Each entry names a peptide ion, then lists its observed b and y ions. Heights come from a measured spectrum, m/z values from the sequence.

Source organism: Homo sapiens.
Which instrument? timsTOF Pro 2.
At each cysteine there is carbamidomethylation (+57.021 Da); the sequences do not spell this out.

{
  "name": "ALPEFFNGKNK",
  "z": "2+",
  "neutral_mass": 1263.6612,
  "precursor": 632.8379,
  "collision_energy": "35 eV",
  "data": {"389.251": [36, "y3"], "411.224": [85, "b4"], "446.272": [55, "y4"], "560.315": [100, "y5"], "707.383": [64, "y6"], "854.452": [17, "y7"], "983.495": [15, "y8"], "1080.547": [61, "y9"]}
}

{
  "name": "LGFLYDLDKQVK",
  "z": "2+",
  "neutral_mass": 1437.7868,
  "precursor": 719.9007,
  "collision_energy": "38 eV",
  "data": {"246.181": [24, "y2"], "318.181": [49, "b3"], "374.240": [32, "y3"], "431.265": [45, "b4"], "502.335": [55, "y4"], "617.362": [26, "y5"], "709.356": [21, "b6"], "730.446": [8, "y6"], "845.473": [31, "y7"], "1008.536": [100, "y8"], "1065.562": [8, "b9"], "1121.620": [48, "y9"], "1193.620": [36, "b10"], "1325.710": [17, "y11"]}
}

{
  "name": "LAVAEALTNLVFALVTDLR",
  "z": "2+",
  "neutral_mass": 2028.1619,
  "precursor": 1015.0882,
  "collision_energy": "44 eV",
  "data": {"403.230": [32, "y3"], "668.398": [12, "b7"], "787.467": [12, "y7"], "934.536": [49, "y8"], "1033.604": [49, "y9"], "1361.779": [100, "y12"], "1474.863": [12, "y13"]}
}